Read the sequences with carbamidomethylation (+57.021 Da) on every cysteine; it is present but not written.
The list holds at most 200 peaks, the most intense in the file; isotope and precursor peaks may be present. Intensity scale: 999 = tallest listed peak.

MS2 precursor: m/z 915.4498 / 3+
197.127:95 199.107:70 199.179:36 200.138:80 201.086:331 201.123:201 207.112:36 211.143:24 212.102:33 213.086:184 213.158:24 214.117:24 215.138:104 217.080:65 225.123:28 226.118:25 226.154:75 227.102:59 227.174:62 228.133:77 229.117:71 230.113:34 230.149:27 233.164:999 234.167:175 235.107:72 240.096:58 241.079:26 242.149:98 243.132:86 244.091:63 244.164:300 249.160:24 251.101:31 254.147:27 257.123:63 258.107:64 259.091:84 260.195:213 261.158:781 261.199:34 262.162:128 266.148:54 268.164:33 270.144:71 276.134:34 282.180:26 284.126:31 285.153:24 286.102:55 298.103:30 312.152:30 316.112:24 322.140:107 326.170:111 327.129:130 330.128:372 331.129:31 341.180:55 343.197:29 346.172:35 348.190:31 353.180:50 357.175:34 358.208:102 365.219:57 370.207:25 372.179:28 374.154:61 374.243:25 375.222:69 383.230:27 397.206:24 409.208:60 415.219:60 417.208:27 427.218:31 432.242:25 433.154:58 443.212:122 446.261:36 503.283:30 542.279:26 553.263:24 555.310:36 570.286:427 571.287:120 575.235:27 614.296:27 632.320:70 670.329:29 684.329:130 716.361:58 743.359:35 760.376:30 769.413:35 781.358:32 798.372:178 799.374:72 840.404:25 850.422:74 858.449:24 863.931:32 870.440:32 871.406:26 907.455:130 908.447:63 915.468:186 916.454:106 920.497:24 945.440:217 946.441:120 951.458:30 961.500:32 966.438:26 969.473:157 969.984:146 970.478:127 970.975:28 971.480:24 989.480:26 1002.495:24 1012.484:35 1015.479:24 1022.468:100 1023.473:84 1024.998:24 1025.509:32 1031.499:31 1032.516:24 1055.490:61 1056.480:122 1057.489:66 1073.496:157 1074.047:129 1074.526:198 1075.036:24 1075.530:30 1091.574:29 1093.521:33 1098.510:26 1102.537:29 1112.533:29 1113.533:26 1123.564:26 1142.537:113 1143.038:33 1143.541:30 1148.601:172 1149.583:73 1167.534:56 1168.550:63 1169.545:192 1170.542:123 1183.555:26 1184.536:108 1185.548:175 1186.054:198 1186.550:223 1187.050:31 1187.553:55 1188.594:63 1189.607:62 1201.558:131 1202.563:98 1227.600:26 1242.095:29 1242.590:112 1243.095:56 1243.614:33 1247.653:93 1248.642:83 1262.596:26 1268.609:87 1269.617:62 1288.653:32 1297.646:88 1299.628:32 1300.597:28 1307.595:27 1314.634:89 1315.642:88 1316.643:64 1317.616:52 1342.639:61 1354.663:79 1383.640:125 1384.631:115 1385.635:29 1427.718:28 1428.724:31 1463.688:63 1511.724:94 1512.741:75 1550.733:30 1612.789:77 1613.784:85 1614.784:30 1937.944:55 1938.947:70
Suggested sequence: AEEIVNSLGSDAMLLQQFNNPDNPK
Confidence: probable, 90%
Molecular formula: C117H186N32O42S
Precursor mass error: +5.6 ppm
Intensity explained: 27%
Backbone bonds with an ion: 15 of 24
Source protein: Cysteine synthase (CysK, B7S487)
Residues: 142-166
Species: Phaeodactylum tricornutum
Observed mass: 2743.328 Da
Peak identities:
ion	m/z
y2	244.164
y3	358.208
y5	570.286
y6	684.329
y7	798.372
y8	945.440
y9	1073.496
y10	1201.558
y11	1314.634
y12	1427.718
b2	201.086
b3	330.128
b4	443.212
b5	542.279
b7	743.359
y2-H2O	226.154
y3-NH3	341.180
y5-NH3	553.263
y9-H2O	1055.490
y9-NH3	1056.480
y10-H2O	1183.555
y10-NH3	1184.536
y14-NH3	1612.789
y20-NH3 2+	1093.521
b12-H2O	1168.550
a4	415.219
internal NPD	327.129
internal LQQ	370.207
b3 M+1	331.129
y5 M+1	571.287
y7 M+1	799.374
y8 M+1	946.441
y9-NH3 M+1	1057.489
y10 M+1	1202.563
y11 M+1	1315.642
y11 M+2	1316.643
y12 M+1	1428.724
y14-NH3 M+1	1613.784
y14-NH3 M+2	1614.784

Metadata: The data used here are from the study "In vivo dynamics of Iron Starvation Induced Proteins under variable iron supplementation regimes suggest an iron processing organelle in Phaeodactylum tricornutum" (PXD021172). The sample originates from Phaeodactylum tricornutum. Experimental condition: material: cells. Proteins were subjected to digestion with trypsin. Instrument for these spectra: Q Exactive Plus.